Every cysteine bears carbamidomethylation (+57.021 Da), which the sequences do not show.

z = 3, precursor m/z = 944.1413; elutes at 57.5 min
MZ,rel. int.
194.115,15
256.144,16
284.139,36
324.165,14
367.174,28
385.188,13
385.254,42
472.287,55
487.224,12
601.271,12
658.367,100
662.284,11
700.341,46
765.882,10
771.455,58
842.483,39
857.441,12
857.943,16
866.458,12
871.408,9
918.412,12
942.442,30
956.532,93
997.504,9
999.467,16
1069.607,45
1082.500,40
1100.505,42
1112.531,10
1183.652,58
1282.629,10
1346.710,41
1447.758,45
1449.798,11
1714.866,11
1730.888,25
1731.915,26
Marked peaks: 385.254 is y3; 472.287 is y4; 658.367 is y5; 771.455 is y6; 842.483 is y7; 956.532 is y8; 1069.607 is y9; 1183.652 is y10; 1346.710 is y11; 1447.758 is y12; 1730.888 is y14; 324.165 is b3; 487.224 is b4; 601.271 is b5; 700.341 is b6; 871.408 is b8; 942.442 is b9; 999.467 is b10; 1100.505 is b11; 857.441 is y14-17(2+); 1082.500 is b11-18; 256.144 is int PW-28; 284.139 is int PW; 367.174 is int TPW-18; 385.188 is int TPW; 857.943 is y14-17(2+) 13C
Leading candidate: VSHYNVGNAGTPWTYNLNAIWSPIR
Estimated confidence: 99%
Modified residues: none
Elemental formula: C130H188N36O36
Calculated monoisotopic mass: 2829.3987 Da
Mass error: +1.2 ppm
Intensity explained: 87%
Residues whose order the peaks leave open: V1-H3, G7-N8, P12-W13, P23-R25

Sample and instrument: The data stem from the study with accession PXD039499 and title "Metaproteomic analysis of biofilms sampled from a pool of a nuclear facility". The sample: organism: biofilm bacterial community (Sphingomonas, Caulobacter, Acidovorax); material: biofilm scraped from pool wall; setting: storage pool for radioactive materials in a nuclear facility. The protease here was trypsin. Acquisition instrument: Q Exactive HF.